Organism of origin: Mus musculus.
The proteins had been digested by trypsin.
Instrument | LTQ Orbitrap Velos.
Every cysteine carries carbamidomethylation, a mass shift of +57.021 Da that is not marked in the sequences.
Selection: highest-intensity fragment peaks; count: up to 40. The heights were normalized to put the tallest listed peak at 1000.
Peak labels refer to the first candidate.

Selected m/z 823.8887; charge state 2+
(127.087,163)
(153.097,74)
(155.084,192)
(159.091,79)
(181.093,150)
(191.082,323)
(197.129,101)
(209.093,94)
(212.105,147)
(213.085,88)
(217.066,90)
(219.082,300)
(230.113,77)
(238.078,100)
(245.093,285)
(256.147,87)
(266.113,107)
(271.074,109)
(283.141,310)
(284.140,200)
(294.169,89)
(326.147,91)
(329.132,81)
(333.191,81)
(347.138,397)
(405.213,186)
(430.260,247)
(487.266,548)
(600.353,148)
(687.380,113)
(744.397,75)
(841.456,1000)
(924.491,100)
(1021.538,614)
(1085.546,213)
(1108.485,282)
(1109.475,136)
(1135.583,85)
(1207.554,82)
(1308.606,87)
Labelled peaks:
y2 +WK 333.191
y4 +GP 487.266
y5 +L 600.353
y6 +S 687.380
y7 +G 744.397
y8 +P 841.456
y10 +PM(+15.99) 1085.546
b2 +M(+15.99)A 219.082
b3 +Q 347.138
y9-CH4SO 924.491
y11-CH4SO 1135.583
b3-CH4SO 283.141
b3-H2O 329.132
a2 191.082
internal QT 230.113
internal PM(+15.99) 245.093
internal PW 284.140
W immonium 159.091
Best hit: M(+15.99)AQTNPM(+15.99)PGSLGPWK
Match confidence: 0.99
Mods: oxidation on M1 and oxidation on M7 | Matched intensity: 57% | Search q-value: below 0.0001 | Neutral mass: 1645.763 Da